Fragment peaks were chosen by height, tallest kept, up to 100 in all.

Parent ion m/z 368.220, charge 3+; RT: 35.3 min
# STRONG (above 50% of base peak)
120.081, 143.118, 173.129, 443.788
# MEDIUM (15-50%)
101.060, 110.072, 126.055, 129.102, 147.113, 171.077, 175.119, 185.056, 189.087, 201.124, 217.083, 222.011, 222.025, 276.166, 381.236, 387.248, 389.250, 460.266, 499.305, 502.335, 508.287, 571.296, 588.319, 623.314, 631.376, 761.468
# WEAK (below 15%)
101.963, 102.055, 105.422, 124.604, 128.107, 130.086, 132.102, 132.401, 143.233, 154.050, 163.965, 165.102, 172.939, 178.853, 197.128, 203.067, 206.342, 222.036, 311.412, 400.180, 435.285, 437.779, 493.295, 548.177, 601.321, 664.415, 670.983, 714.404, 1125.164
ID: SIELGTLTIR
Chance of being right: 0.95
Modifications: none
Chemical formula: C48H87N13O16
Calculated mass: 1101.6394 Da
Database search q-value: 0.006
Species: Homo sapiens
Order not shown by the fragments: S1-I2, L4-T6, T8-I9
Peak assignments: 173.129 a2, 175.119 y1, 387.248 y7^2, 499.305 y9-18^2, 502.335 y4, 201.124 b2, 389.250 y3, 714.404 b7, 601.321 b6, 102.055 E immonium

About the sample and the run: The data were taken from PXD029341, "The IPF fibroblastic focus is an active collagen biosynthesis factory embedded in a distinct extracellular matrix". Species of origin: Homo sapiens. Experimental condition: material: lung tissue, laser capture microdissected; clinical group: idiopathic pulmonary fibrosis. Digestion protease: trypsin. How were the spectra acquired? On Q Exactive HF, using HCD.